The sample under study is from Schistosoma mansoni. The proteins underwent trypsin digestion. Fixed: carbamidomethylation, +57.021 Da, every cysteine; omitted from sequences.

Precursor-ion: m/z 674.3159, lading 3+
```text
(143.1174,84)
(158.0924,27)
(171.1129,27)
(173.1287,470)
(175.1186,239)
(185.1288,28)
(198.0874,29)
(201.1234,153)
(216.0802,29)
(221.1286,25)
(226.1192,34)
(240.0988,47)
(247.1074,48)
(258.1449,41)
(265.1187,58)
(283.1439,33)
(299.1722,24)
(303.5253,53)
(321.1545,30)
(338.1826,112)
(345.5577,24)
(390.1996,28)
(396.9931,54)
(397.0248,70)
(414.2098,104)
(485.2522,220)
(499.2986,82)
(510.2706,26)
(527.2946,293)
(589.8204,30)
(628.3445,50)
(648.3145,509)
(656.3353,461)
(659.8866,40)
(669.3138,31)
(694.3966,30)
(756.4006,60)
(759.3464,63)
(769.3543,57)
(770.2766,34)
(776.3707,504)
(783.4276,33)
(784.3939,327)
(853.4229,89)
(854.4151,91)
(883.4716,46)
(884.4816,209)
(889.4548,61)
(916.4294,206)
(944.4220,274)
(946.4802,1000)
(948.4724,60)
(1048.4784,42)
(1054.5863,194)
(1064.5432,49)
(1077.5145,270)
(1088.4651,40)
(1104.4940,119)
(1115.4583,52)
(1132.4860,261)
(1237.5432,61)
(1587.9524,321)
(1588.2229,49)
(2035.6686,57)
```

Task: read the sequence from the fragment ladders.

The neutral mass of the precursor (m/z 674.3159, 3+) is 2019.926 Da.

Here is the y series, read from the C-terminus and starting from water plus a proton (19.018):
y1 175.1186: +156.1008 = R
y2 338.1826: +163.0640 = Y
y3 485.2522: +147.0696 = F
y4 648.3145: +163.0623 = Y
y5 776.3707: +128.0562 = Q
y6 889.4548: +113.0841 = L/I
y7 946.4802: +57.0254 = G
y8 1077.5145: +131.0343 = M
y9 1237.5432: +160.0287 = C(+57.02)
Step from the last y ion to MH+: 783.39 = a gap that this step does not resolve

b ladder, read from the N-terminal end, beginning with a proton (1.007):
b ion 414.2098: +413.2025 = a gap that this step does not resolve
b ion 527.2946: +113.0848 = L/I
b ion 656.3353: +129.0407 = E
b ion 784.3939: +128.0586 = Q
b ion 944.4220: +160.0281 = C(+57.02)
b ion 1132.4860: +188.0640 = a gap (could be G + M, or S + T, in either order)

What the steps support is <gap 413.2025>LEQCMGLQYFYR; they leave the rest open. Leu and Ile weigh the same, so both are written L.

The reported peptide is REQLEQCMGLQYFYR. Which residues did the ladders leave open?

413.2025 = REQ (calculated 413.202)
Its calculated mass is 2019.930 Da, and the precursor gives 2019.926.

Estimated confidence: very high
What each peak is:
- 143.1174: int(GL-28)
- 158.0924: y1-17
- 171.1129: int(GL)
- 175.1186: y1
- 299.1722: int(GLQ)
- 321.1545: y2-17
- 338.1826: y2
- 414.2098: b3
- 485.2522: y3
- 499.2986: a4
- 510.2706: b4-17
- 527.2946: b4
- 628.3445: a5
- 648.3145: y4
- 656.3353: b5
- 756.4006: a6
- 759.3464: y5-17
- 776.3707: y5
- 784.3939: b6
- 889.4548: y6
- 916.4294: a7
- 944.4220: b7
- 946.4802: y7
- 1077.5145: y8
- 1104.4940: a9
- 1115.4583: b9-17
- 1132.4860: b9
- 1237.5432: y9